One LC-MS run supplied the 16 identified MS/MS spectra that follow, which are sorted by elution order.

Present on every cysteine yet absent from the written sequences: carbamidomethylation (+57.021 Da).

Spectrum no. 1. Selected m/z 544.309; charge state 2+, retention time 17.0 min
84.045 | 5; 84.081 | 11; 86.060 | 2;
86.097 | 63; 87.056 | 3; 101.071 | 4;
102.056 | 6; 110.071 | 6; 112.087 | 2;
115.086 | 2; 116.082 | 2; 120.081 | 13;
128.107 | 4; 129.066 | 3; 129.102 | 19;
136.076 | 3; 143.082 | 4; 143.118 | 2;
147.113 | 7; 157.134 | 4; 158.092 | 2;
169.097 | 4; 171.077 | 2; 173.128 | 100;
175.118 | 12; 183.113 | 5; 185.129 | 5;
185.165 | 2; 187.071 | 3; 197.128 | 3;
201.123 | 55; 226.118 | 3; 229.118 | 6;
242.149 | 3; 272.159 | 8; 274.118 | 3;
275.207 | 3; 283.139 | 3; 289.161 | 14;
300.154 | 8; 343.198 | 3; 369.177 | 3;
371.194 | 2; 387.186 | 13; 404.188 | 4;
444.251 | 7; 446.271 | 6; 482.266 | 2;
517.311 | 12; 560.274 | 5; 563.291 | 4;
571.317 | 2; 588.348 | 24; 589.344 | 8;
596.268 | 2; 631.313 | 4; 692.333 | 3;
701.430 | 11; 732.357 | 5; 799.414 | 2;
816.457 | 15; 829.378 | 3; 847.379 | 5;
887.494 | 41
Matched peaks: 84.081 (immonium K-NH3), 86.097 (immonium L/I), 87.056 (immonium N), 101.071 (internal AG-CO), 115.086 (internal AA-CO), 129.066 (internal AG), 129.102 (y1-H2O), 143.082 (internal AA), 147.113 (y1), 157.134 (internal IA-CO), 173.128 (a2), 183.113 (b2-H2O), 185.129 (internal IA), 187.071 (internal AD), 201.123 (b2), 229.118 (internal DI), 272.159 (b3), 275.207 (y2), 300.154 (internal IAD), 369.177 (b4-H2O), 371.194 (internal ADIA), 387.186 (b4), 444.251 (y9^2+), 446.271 (y4), 482.266 (b5-H2O), 517.311 (y5), 588.348 (y6), 701.430 (y7), 816.457 (y8), 887.494 (y9)
Top candidate: SIADIAAGNKK - 0.99
Bonds covered: 8 of 10; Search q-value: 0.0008; Observed mass: 1086.603 Da

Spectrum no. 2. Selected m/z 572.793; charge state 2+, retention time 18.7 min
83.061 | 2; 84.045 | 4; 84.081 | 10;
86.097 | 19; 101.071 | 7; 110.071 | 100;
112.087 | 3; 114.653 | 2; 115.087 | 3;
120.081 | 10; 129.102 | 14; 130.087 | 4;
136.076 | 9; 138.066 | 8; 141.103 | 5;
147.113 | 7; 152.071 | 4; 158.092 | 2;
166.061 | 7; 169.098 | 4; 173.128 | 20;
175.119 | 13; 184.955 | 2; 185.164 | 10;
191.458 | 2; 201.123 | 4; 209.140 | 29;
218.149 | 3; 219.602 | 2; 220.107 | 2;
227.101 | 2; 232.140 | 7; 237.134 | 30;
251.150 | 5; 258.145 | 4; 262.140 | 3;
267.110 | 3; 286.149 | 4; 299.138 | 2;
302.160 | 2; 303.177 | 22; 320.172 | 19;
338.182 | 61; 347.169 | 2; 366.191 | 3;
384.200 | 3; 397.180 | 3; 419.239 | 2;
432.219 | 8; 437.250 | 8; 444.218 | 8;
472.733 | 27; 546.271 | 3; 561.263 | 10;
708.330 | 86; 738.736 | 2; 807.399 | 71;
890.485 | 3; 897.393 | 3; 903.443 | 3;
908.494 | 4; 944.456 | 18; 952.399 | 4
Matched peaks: 84.045 (immonium E-H2O), 86.097 (immonium L/I), 101.071 (immonium Q), 110.071 (immonium H), 112.087 (immonium R-NH3), 120.081 (immonium F), 158.092 (y1-NH3), 173.128 (a2), 175.119 (y1), 201.123 (b2), 209.140 (internal HV-CO), 237.134 (internal HV), 251.150 (internal LH), 286.149 (y2-NH3), 303.177 (y2), 320.172 (b3-H2O), 338.182 (b3), 384.200 (internal HVF), 419.239 (b4-H2O), 432.219 (y3), 437.250 (b4), 472.733 (y7^2+), 561.263 (y4), 708.330 (y5), 807.399 (y6), 944.456 (y7)
Top candidate: SLHVFEEQR - 0.99
Bonds covered: 7 of 8; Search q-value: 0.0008; Observed mass: 1143.571 Da

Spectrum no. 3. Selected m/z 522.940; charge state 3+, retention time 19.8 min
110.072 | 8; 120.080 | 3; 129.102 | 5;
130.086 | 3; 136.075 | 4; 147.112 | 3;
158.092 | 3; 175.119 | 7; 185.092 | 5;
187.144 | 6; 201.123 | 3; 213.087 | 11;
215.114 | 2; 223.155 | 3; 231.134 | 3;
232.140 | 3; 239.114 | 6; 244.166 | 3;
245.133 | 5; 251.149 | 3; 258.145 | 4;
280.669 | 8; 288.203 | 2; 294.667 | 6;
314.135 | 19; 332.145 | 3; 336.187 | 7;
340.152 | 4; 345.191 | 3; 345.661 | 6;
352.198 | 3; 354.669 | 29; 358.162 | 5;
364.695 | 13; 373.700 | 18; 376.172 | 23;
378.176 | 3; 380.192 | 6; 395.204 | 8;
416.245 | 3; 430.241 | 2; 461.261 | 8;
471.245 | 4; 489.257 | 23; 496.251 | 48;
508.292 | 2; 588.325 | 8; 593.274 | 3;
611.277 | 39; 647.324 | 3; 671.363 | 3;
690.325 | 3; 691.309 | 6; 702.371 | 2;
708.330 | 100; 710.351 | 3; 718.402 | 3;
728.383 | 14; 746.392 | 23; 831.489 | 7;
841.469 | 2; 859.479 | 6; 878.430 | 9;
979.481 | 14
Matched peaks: 110.072 (immonium H), 136.075 (immonium Y), 158.092 (y1-NH3), 175.119 (y1), 185.092 (internal PD-CO), 201.123 (internal VT), 213.087 (internal PD), 215.114 (y2-NH3), 223.155 (internal HI-CO), 232.140 (y2), 239.114 (b2), 245.133 (b4^2+), 251.149 (internal HI), 258.145 (internal VTG), 294.667 (b5^2+), 314.135 (internal PDT), 336.187 (b6-H2O^2+), 345.191 (b6^2+), 345.661 (y6-H2O^2+), 352.198 (internal THI), 354.669 (y6^2+), 358.162 (b3-H2O), 364.695 (b7-H2O^2+), 373.700 (b7^2+), 376.172 (b3), 378.176 (y3-NH3), 395.204 (y3), 430.241 (b8^2+), 461.261 (a4), 471.245 (b4-H2O), 489.257 (b4), 496.251 (y4), 588.325 (b5), 593.274 (y5-H2O), 611.277 (y5), 671.363 (b6-H2O), 690.325 (y6-H2O), 691.309 (y6-NH3), 708.330 (y6), 718.402 (a7), 728.383 (b7-H2O), 746.392 (b7), 841.469 (b8-H2O), 859.479 (b8), 878.430 (y8), 979.481 (y9)
Top candidate: HTHIVTGLPDTYGR - 0.99
Bonds covered: 12 of 13; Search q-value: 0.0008; Observed mass: 1565.798 Da

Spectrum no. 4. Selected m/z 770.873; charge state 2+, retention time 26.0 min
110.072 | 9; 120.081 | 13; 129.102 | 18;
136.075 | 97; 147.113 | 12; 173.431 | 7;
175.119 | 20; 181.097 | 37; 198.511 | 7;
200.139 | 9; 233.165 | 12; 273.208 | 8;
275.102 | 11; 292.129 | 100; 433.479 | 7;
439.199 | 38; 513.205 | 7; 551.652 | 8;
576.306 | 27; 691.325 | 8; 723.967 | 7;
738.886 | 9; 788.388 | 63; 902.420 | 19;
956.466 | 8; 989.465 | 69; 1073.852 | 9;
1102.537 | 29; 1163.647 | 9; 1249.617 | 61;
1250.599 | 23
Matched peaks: 120.081 (immonium F), 136.075 (immonium Y), 175.119 (y1), 275.102 (b2-NH3), 292.129 (b2), 439.199 (b3), 576.306 (y5), 691.325 (y6), 788.388 (y7), 902.420 (y8), 989.465 (y9), 1102.537 (y10), 1249.617 (y11)
Top candidate: YQFISNPDSNTVR - 0.99
Bonds covered: 8 of 12; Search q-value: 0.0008; Observed mass: 1539.731 Da

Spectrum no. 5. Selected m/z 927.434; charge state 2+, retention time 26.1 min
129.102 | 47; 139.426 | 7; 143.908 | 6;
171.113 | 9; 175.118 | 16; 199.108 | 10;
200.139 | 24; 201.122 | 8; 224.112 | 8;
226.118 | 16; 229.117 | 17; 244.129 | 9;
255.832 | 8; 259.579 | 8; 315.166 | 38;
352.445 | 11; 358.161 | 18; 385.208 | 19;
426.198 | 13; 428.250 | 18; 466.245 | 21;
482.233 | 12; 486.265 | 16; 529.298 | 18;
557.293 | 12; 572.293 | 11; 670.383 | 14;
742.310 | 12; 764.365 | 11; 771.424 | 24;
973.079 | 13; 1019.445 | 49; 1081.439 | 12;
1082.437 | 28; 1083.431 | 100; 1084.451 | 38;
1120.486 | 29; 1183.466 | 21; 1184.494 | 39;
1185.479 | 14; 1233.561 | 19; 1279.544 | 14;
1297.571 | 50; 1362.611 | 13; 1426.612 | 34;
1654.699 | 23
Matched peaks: 171.113 (internal TP-CO), 175.118 (y1), 199.108 (internal TP), 200.139 (b2), 201.122 (internal DI-CO), 229.117 (internal DI), 244.129 (internal KD), 315.166 (b3), 358.161 (internal DIE), 428.250 (b4), 466.245 (y3), 529.298 (a5), 557.293 (b5), 670.383 (b6), 771.424 (b7), 1019.445 (y8-CH4SO), 1083.431 (y8), 1120.486 (y9-CH4SO), 1184.494 (y9), 1297.571 (y10), 1362.611 (y11-CH4SO), 1426.612 (y11)
Top candidate: AKDIELTPM[+15.9949]EEDYQR - 0.99
Bonds covered: 8 of 14; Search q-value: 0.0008; Observed mass: 1852.853 Da

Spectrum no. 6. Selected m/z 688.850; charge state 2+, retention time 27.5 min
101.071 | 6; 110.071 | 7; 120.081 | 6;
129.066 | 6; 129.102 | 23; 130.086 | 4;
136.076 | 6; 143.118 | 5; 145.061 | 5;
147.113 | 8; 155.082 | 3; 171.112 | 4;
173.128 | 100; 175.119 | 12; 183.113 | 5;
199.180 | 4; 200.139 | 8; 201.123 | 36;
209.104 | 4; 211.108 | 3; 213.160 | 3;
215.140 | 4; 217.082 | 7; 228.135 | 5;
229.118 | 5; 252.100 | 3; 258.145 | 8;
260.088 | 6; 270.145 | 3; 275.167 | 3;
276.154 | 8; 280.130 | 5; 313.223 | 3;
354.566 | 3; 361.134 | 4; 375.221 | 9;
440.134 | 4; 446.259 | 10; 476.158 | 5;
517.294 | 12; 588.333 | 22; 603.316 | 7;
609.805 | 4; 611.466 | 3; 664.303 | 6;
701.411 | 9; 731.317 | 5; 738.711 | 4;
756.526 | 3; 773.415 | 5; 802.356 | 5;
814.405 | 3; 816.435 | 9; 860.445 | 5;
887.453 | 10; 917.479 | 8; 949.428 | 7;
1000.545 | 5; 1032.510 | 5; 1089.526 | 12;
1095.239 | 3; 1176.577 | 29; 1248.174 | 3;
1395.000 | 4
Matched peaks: 129.102 (y1-H2O), 130.086 (y1-NH3), 143.118 (internal AV-CO), 145.061 (internal SG), 147.113 (y1), 171.112 (internal AV), 173.128 (a2), 183.113 (b2-H2O), 201.123 (b2), 217.082 (internal DT), 229.118 (internal DI), 258.145 (y2-H2O), 260.088 (internal SGD), 270.145 (b3-H2O), 276.154 (y2), 361.134 (internal SGDT), 375.221 (y3), 446.259 (y4), 517.294 (y5), 588.333 (y6), 701.411 (y7), 816.435 (y8), 917.479 (y9), 1032.510 (y10), 1089.526 (y11), 1176.577 (y12)
Top candidate: SLSGDTDIAAAVEK - 0.99
Bonds covered: 12 of 13; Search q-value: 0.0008; Observed mass: 1375.685 Da

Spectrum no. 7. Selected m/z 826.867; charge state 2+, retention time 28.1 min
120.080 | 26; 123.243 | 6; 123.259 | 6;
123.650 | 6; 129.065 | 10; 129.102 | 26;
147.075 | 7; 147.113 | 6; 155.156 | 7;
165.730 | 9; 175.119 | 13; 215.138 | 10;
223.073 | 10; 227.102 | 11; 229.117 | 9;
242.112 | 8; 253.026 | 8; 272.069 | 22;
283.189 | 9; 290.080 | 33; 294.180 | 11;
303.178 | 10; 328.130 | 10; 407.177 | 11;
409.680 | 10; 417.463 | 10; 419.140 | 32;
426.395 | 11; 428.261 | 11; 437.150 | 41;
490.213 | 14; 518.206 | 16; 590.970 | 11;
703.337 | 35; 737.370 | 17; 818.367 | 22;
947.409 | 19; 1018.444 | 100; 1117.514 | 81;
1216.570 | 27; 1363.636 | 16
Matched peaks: 120.080 (immonium F), 129.065 (internal AG), 175.119 (y1), 272.069 (b2-H2O), 290.080 (b2), 303.178 (y3), 407.177 (internal CFV), 409.680 (y8^2+), 419.140 (b3-H2O), 437.150 (b3), 518.206 (b4-H2O), 703.337 (y7), 818.367 (y8), 947.409 (y9), 1018.444 (y10), 1117.514 (y11), 1216.570 (y12), 1363.636 (y13)
Top candidate: ECFVVAEDGVDEAGR - 0.99
Bonds covered: 9 of 14; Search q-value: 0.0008; Observed mass: 1651.719 Da

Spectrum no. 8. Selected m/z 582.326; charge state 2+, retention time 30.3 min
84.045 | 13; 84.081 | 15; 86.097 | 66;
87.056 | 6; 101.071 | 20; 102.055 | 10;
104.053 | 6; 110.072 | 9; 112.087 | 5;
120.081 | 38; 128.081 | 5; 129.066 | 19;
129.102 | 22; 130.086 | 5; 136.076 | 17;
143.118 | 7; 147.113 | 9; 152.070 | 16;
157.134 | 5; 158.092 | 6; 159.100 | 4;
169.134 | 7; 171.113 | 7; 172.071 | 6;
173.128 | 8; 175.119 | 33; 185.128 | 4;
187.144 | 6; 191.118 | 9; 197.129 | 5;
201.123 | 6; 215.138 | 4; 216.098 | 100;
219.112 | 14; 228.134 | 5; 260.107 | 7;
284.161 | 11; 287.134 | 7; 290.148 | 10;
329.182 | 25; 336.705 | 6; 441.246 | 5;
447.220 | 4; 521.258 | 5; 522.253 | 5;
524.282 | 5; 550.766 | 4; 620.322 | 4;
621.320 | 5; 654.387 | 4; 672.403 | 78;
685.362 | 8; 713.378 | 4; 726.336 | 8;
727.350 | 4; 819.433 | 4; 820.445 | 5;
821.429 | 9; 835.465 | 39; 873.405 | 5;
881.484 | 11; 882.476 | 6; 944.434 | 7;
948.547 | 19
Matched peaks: 86.097 (immonium L/I), 87.056 (immonium N), 112.087 (immonium R-NH3), 136.076 (immonium Y), 158.092 (y1-NH3), 173.128 (internal TV-CO), 175.119 (y1), 201.123 (internal TV), 216.098 (b2), 228.134 (internal NI), 329.182 (b3), 336.705 (y6^2+), 654.387 (y6-H2O), 672.403 (y6), 835.465 (y7), 948.547 (y8)
Top candidate: TNIYPTVSLR - 0.90
Bonds covered: 4 of 9; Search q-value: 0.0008; Observed mass: 1162.637 Da

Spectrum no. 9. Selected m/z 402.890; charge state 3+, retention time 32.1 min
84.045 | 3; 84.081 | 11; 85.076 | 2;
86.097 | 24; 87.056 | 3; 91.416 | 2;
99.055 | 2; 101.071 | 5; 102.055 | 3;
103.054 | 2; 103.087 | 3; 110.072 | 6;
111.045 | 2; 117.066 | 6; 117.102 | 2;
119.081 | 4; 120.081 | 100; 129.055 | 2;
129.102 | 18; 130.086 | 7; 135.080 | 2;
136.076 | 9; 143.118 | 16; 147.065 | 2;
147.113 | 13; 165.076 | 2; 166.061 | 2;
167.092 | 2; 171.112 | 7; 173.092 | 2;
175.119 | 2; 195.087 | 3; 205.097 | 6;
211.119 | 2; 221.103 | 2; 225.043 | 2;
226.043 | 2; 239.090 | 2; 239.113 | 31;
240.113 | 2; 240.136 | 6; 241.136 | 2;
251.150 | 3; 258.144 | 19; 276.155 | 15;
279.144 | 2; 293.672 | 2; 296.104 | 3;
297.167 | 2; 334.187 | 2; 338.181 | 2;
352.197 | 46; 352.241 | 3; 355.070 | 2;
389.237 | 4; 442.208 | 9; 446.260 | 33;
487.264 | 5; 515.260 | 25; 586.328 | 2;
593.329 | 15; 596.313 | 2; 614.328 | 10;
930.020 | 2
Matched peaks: 84.045 (immonium E-H2O), 84.081 (immonium K-NH3), 86.097 (immonium L/I), 102.055 (immonium E), 110.072 (immonium H), 120.081 (immonium F), 129.102 (y1-H2O), 130.086 (y1-NH3), 136.076 (immonium Y), 143.118 (internal GI-CO), 147.113 (y1), 171.112 (internal GI), 205.097 (internal FG), 211.119 (a2), 221.103 (b2-H2O), 239.113 (b2), 251.150 (internal HL), 258.144 (y2-H2O), 276.155 (y2), 297.167 (y5^2+), 334.187 (b3-H2O), 352.197 (b3), 389.237 (y3), 446.260 (y4), 487.264 (a4), 515.260 (b4), 593.329 (y5), 596.313 (b5-H2O), 614.328 (b5)
Top candidate: THLYVFGIEK - 0.99
Bonds covered: 8 of 9; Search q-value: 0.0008; Observed mass: 1205.648 Da

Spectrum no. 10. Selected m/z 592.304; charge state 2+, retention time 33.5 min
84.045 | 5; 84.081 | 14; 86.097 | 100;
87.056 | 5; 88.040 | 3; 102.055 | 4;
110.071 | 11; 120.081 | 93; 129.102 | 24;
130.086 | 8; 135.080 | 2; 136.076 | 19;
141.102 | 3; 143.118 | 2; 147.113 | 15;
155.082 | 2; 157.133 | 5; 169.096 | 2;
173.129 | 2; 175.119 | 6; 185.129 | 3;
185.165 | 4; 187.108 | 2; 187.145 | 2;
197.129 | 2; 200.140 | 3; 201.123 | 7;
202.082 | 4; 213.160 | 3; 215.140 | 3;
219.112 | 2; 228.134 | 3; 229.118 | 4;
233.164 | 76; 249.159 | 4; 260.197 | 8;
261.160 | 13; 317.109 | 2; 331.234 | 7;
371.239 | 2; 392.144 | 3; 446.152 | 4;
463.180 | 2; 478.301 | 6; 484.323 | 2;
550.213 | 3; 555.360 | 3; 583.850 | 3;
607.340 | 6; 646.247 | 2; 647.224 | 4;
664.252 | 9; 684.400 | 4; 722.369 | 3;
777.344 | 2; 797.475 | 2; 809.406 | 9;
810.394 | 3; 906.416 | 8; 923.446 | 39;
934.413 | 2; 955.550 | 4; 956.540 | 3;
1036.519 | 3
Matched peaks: 84.045 (immonium E-H2O), 84.081 (immonium K-NH3), 86.097 (immonium L/I), 87.056 (immonium N), 88.040 (immonium D), 102.055 (immonium E), 120.081 (immonium F), 129.102 (y1-H2O), 130.086 (y1-NH3), 147.113 (y1), 157.133 (internal AI-CO), 185.129 (internal AI), 200.140 (internal IN-CO), 202.082 (internal NS), 219.112 (internal FA), 228.134 (internal IN), 233.164 (a2), 260.197 (y2), 261.160 (b2), 317.109 (internal NSD), 331.234 (y3), 392.144 (internal DEF), 446.152 (internal NSDE), 463.180 (internal DEFA), 478.301 (y4), 607.340 (y5), 722.369 (y6), 809.406 (y7), 923.446 (y8), 1036.519 (y9)
Top candidate: FINSDEFAIK - 0.99
Bonds covered: 9 of 9; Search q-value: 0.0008; Observed mass: 1182.593 Da

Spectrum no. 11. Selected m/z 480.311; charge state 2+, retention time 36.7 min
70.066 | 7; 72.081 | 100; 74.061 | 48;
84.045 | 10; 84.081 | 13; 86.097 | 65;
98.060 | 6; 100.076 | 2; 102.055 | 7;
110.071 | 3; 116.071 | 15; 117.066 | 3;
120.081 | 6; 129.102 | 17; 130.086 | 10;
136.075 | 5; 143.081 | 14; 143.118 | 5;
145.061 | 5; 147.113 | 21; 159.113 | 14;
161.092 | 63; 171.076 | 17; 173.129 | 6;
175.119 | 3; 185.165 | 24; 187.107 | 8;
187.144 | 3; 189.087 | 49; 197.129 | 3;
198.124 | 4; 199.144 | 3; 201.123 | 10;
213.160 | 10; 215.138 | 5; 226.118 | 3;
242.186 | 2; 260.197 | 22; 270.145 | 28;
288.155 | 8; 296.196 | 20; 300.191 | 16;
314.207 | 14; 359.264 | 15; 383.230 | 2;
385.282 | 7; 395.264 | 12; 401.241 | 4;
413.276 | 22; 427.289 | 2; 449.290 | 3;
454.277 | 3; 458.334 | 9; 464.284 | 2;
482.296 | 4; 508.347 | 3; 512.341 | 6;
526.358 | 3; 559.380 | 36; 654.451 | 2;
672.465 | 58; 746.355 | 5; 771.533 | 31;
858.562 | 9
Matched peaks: 72.081 (immonium V), 74.061 (a1), 84.081 (immonium K-NH3), 86.097 (immonium L/I), 129.102 (y1-H2O), 130.086 (y1-NH3), 147.113 (y1), 159.113 (internal SV-CO), 161.092 (a2), 171.076 (b2-H2O), 173.129 (internal TV-CO), 185.165 (internal VL-CO), 187.107 (internal SV), 187.144 (internal LT-CO), 189.087 (b2), 197.129 (internal LT-H2O), 199.144 (internal VV), 201.123 (internal TV), 213.160 (internal VL), 215.138 (internal LT), 242.186 (y2-H2O), 260.197 (y2), 270.145 (b3-H2O), 288.155 (b3), 296.196 (internal VLT-H2O), 300.191 (internal SVL), 314.207 (internal VLT), 359.264 (y3), 383.230 (b4-H2O), 401.241 (b4), 413.276 (internal VLTV), 458.334 (y4), 559.380 (y5), 654.451 (y6-H2O), 672.465 (y6), 771.533 (y7), 858.562 (y8)
Top candidate: TSVLTVVLK - 0.99
Bonds covered: 8 of 8; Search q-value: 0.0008; Observed mass: 958.607 Da

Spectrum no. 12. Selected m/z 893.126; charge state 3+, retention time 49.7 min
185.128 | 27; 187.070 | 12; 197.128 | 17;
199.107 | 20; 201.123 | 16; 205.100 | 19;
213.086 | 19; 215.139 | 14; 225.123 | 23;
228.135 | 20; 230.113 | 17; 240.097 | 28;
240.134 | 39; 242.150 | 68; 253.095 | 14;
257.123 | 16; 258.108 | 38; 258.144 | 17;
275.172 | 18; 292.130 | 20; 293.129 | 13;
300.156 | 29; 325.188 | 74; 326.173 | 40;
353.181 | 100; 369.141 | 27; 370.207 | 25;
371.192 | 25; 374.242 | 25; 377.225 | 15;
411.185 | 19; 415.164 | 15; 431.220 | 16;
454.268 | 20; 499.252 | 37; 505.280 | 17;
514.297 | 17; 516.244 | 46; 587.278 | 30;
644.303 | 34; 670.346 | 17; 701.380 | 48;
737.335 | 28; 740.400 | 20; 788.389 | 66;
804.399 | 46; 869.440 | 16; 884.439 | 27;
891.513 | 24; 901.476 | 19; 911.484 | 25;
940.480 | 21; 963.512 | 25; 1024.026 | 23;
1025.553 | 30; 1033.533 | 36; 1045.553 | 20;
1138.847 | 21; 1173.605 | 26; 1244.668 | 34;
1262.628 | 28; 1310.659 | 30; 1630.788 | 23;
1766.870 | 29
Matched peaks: 225.123 (b2-NH3), 242.150 (b2), 258.144 (y2-NH3), 275.172 (y2), 300.156 (internal EIG), 326.173 (internal IPD), 353.181 (b3-NH3), 370.207 (b3), 371.192 (internal QEI), 374.242 (y3), 415.164 (internal PDAM), 499.252 (b4), 505.280 (y4), 788.389 (y7), 884.439 (y8-NH3), 901.476 (y8), 911.484 (b8), 940.480 (y18^2+), 1033.533 (y20^2+), 1173.605 (y12), 1310.659 (y13), 1766.870 (y17)
Top candidate: IQQEIGELPM[+15.9949]VLHGGTGIPDAMVQK - 0.99
Bonds covered: 13 of 24; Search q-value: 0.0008; Observed mass: 2676.356 Da

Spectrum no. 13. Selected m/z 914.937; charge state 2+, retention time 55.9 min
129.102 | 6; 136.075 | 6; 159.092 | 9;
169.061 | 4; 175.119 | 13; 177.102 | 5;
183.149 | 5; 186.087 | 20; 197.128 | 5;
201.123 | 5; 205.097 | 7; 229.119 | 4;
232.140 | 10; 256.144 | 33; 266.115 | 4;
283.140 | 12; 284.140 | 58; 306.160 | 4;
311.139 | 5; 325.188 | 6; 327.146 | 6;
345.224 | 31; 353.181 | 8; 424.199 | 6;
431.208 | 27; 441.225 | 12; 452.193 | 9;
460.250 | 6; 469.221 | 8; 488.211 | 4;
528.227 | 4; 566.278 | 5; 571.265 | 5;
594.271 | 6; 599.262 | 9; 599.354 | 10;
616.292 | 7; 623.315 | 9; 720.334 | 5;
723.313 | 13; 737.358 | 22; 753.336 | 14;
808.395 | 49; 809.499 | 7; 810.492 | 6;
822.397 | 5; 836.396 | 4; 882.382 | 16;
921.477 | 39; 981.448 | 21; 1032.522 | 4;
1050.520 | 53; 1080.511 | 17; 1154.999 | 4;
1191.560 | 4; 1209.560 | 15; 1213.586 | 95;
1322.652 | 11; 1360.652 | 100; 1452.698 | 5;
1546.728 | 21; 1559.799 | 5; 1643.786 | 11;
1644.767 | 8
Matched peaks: 136.075 (immonium Y), 159.092 (immonium W), 169.061 (b2-NH3), 175.119 (y1), 186.087 (b2), 201.123 (internal DI-CO), 229.119 (internal DI), 232.140 (y2), 256.144 (internal PW-CO), 266.115 (b3-NH3), 283.140 (b3), 284.140 (internal PW), 311.139 (internal FY), 345.224 (y3), 431.208 (internal PWF), 441.225 (a4), 452.193 (b4-NH3), 460.250 (y4), 469.221 (b4), 594.271 (internal PWFY), 599.262 (b5-NH3), 616.292 (b5), 623.315 (y5), 720.334 (y6-NH3), 723.313 (internal PWFYE), 737.358 (y6), 808.395 (y7), 822.397 (y13^2+), 836.396 (internal PWFYEI), 921.477 (y8), 1050.520 (y9), 1213.586 (y10), 1360.652 (y11), 1546.728 (y12), 1643.786 (y13)
Top candidate: ANPWFYEIANYDIGR - 0.99
Bonds covered: 13 of 14; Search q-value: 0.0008; Observed mass: 1827.859 Da

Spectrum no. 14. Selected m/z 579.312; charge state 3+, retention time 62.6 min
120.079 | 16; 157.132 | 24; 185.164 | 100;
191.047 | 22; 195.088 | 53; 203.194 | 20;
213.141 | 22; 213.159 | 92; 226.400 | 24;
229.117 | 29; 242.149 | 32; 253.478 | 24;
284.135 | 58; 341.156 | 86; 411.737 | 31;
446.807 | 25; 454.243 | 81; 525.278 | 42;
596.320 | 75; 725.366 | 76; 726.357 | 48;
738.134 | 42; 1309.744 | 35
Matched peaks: 185.164 (a2), 195.088 (internal GH), 213.159 (b2), 229.117 (internal VE), 242.149 (internal ALG), 284.135 (y2), 341.156 (y3), 454.243 (y4), 525.278 (y5), 596.320 (y6), 725.366 (y7)
Top candidate: IVIADSIEAVEAALGHQ - 0.90
Bonds covered: 7 of 16; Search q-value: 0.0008; Observed mass: 1734.914 Da

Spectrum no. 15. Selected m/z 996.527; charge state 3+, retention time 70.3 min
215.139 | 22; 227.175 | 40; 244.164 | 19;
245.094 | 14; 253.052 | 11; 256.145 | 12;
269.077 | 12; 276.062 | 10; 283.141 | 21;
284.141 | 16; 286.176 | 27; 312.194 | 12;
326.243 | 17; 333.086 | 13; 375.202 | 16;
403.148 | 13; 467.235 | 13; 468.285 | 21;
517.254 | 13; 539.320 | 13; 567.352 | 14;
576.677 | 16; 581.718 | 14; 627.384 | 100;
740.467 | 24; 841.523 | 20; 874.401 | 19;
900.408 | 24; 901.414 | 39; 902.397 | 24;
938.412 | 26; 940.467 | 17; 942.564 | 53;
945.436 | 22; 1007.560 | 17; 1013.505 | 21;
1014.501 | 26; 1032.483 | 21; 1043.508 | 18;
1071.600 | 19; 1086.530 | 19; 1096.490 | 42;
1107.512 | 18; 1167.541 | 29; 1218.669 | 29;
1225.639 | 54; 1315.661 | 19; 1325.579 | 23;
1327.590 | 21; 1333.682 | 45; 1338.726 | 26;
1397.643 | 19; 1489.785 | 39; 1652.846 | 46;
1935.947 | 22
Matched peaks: 215.139 (b2), 283.141 (internal ANP), 286.176 (b3), 468.285 (b5-H2O), 567.352 (b6-H2O), 627.384 (y5), 740.467 (y6), 841.523 (y7), 942.564 (y8), 1071.600 (y9), 1218.669 (y10), 1333.682 (y11), 1489.785 (y13), 1652.846 (y14)
Top candidate: TIAVTVANPANPWYGVDFETTIPELIR - 0.90
Bonds covered: 11 of 26; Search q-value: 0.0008; Observed mass: 2986.559 Da

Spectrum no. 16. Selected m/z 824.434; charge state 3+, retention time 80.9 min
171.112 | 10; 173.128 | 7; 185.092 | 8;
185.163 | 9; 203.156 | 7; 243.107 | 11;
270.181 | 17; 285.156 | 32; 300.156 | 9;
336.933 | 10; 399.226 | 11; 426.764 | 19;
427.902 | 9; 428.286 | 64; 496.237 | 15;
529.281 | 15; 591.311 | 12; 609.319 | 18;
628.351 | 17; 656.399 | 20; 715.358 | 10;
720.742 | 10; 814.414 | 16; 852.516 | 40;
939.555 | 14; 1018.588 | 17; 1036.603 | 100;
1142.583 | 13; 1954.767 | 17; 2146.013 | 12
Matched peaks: 185.092 (internal PS), 285.156 (b3), 300.156 (internal DAI), 399.226 (internal LVDA), 426.764 (y8^2+), 428.286 (y4), 496.237 (internal PSPVD), 529.281 (b5), 628.351 (b6), 656.399 (y6), 814.414 (b8), 852.516 (y8), 939.555 (y9), 1018.588 (y10-H2O), 1036.603 (y10)
Top candidate: GVQMLVDAIVDYMPSPVDIPAIK - 0.90
Bonds covered: 9 of 22; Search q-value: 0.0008; Observed mass: 2470.280 Da

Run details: The study covers Anaerostipes caccae and Pseudoramibacter alactolyticus. Recorded for this sample: material: cells; time: mid-exponential phase. Digestion enzyme: trypsin. Instrument and fragmentation method: Q Exactive, HCD.